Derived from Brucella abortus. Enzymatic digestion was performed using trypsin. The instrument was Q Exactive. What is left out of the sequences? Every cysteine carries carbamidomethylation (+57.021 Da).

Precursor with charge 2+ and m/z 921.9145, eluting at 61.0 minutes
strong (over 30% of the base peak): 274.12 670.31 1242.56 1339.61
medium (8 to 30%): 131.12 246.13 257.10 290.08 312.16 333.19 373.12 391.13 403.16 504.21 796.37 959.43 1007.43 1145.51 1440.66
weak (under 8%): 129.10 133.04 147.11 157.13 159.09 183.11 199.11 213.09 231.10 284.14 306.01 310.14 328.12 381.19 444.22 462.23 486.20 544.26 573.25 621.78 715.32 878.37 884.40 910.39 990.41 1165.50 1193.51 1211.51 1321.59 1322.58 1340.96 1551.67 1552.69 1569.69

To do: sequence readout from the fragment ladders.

Charge 2+ and m/z 921.9145 put the neutral mass of the precursor at 1841.814 Da.

Series: y; read from: C-terminus; start: water plus a proton (19.018):
y1 147.11: +128.09 = K
y2 333.19: +186.08 = W
y3 462.23: +129.04 = E
y? 796.37: +334.14 = a stretch of undetermined residues
y? 959.43: +163.06 = Y
y? 1145.51: +186.08 = W
y? 1242.56: +97.05 = P
y? 1339.61: +97.05 = P
y? 1440.66: +101.05 = T
y? 1569.69: +129.03 = E
Spacing between the final y ion and MH+: 273.13 = a mass that would fit C(+57.02) + L/I

Start at 1.007 (a proton) and follow the b series from the N-terminus:
b2 274.12: +273.11 = a mass that would fit C(+57.02) + L/I, or S + W
b3 403.16: +129.04 = E
b4 504.21: +101.05 = T
b? 884.40: +380.19 = a stretch of undetermined residues

That gives (273.11 Da)ETPPWY(334.14 Da)EWK; these steps do not settle the rest.

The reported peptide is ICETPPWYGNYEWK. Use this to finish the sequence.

273.11: IC[Carbamidomethyl], 273.115 by calculation
334.14: GNY, 334.128 by calculation
Total: 1841.808 Da calculated, 1841.814 Da from the precursor.

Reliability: 0.99
Assigned peaks: 147.11: y1 | 333.19: y2 | 462.23: y3 | 796.37: y6 | 959.43: y7 | 1145.51: y8 | 573.25: y8(2+) | 1242.56: y9 | 621.78: y9(2+) | 1339.61: y10 | 670.31: y10(2+) | 1440.66: y11 | 1569.69: y12 | 274.12: b2 | 403.16: b3 | 504.21: b4 | 884.40: b7 | 129.10: y1-H2O | 444.22: y3-H2O | 1321.59: y10-H2O | 1322.58: y10-NH3 | 1552.69: y12-NH3 | 486.20: b4-H2O | 246.13: a2 | 199.11: internal TP | 213.09: internal ET-H2O | 231.10: internal ET | 284.14: internal PW | 290.08: internal CE | 373.12: internal CET-H2O | 381.19: internal PPW | 391.13: internal CET | 544.26: internal PPWY | 715.32: internal PPWYGN | 133.04: immonium C(cam) | 159.09: immonium W